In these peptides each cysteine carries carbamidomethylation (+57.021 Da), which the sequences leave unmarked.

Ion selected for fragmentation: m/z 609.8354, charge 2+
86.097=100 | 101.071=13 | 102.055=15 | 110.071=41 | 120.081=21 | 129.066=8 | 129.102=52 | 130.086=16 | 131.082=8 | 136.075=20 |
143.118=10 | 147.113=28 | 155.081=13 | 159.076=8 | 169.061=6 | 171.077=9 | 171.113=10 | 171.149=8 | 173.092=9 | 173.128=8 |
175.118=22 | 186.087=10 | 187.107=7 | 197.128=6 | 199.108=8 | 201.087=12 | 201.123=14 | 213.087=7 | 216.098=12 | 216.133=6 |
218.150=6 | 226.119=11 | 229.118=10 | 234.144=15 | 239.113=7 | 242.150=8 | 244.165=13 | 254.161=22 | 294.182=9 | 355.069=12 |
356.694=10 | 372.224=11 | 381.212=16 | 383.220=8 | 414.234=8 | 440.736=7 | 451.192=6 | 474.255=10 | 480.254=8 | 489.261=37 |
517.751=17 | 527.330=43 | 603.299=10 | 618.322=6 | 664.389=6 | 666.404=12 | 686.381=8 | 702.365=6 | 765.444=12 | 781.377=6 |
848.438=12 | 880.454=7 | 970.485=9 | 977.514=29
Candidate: AGLPDTHPLAAR
Posterior probability: 99%
Mods: none | Molecular formula: C53H87N17O16 | Explained intensity: 38% | Cleavages seen: 7 of 11 | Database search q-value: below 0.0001 | Protein: Uridine 5'-monophosphate synthase (umps, B8JLL1) | Position in protein: 228-239 | Observed mass: 1217.656 Da | Residues the ladder does not order: A1-G2, P8-A11
Peaks accounted for:
86.097=100 = immonium L/I | 101.071=13 = a2 | 102.055=15 = unassigned | 110.071=41 = immonium H | 120.081=21 = unassigned | 129.066=8 = b2 | 129.102=52 = unassigned | 130.086=16 = unassigned | 131.082=8 = unassigned | 136.075=20 = unassigned |
143.118=10 = unassigned | 147.113=28 = unassigned | 155.081=13 = unassigned | 159.076=8 = unassigned | 169.061=6 = unassigned | 171.077=9 = unassigned | 171.113=10 = unassigned | 171.149=8 = unassigned | 173.092=9 = unassigned | 173.128=8 = unassigned |
175.118=22 = y1 | 186.087=10 = unassigned | 187.107=7 = unassigned | 197.128=6 = unassigned | 199.108=8 = unassigned | 201.087=12 = unassigned | 201.123=14 = unassigned | 213.087=7 = unassigned | 216.098=12 = unassigned | 216.133=6 = unassigned |
218.150=6 = unassigned | 226.119=11 = unassigned | 229.118=10 = unassigned | 234.144=15 = unassigned | 239.113=7 = unassigned | 242.150=8 = b3 | 244.165=13 = unassigned | 254.161=22 = unassigned | 294.182=9 = unassigned | 355.069=12 = unassigned |
356.694=10 = unassigned | 372.224=11 = unassigned | 381.212=16 = unassigned | 383.220=8 = y7++ | 414.234=8 = unassigned | 440.736=7 = y8++ | 451.192=6 = internal PDTH | 474.255=10 = unassigned | 480.254=8 = y9-H2O++ | 489.261=37 = y9++ |
517.751=17 = unassigned | 527.330=43 = y5 | 603.299=10 = unassigned | 618.322=6 = unassigned | 664.389=6 = y6 | 666.404=12 = unassigned | 686.381=8 = unassigned | 702.365=6 = unassigned | 765.444=12 = y7 | 781.377=6 = unassigned |
848.438=12 = unassigned | 880.454=7 = y8 | 970.485=9 = unassigned | 977.514=29 = y9

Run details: The sample was obtained from Danio rerio. Experimental condition: material: whole brain homogenate. Digestion was done with trypsin. Acquired on Q Exactive.